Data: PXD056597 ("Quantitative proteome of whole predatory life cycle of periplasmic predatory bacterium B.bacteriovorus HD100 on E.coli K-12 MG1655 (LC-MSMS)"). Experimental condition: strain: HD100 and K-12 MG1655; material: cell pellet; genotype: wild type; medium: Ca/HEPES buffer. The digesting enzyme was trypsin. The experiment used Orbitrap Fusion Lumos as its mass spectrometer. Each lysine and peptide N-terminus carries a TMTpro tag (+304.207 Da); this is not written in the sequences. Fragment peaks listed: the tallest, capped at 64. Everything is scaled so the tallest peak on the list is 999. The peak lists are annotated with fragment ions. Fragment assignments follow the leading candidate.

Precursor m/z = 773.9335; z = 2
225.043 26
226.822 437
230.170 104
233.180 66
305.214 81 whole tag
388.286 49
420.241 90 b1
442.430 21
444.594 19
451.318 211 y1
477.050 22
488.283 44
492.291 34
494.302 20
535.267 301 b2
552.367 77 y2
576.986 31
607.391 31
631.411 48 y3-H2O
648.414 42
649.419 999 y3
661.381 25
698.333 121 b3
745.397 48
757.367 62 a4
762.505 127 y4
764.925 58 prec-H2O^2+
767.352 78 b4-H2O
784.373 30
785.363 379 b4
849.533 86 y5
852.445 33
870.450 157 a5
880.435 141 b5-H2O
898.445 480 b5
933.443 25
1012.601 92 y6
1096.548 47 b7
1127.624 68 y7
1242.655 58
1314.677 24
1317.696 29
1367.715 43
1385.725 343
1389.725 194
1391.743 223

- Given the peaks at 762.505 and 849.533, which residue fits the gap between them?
  Measured gap 87.028 versus residue mass 87.032: a match to serine (S).

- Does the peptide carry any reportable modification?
  Nope.

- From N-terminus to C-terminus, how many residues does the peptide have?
  A total of 8 residues.

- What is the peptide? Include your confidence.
  DDYSLPTK 99%

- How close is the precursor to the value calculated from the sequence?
  Error in ppm: -0.7 (calculated m/z 773.9341).

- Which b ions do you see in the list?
  b1, b2, b3, b4, b5 and b7.

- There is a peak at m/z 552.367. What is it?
  The m/z 552.367 peak is y2, meaning the last 2 residues (TK), charge 1+.

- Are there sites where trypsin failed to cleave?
  No missed cleavages.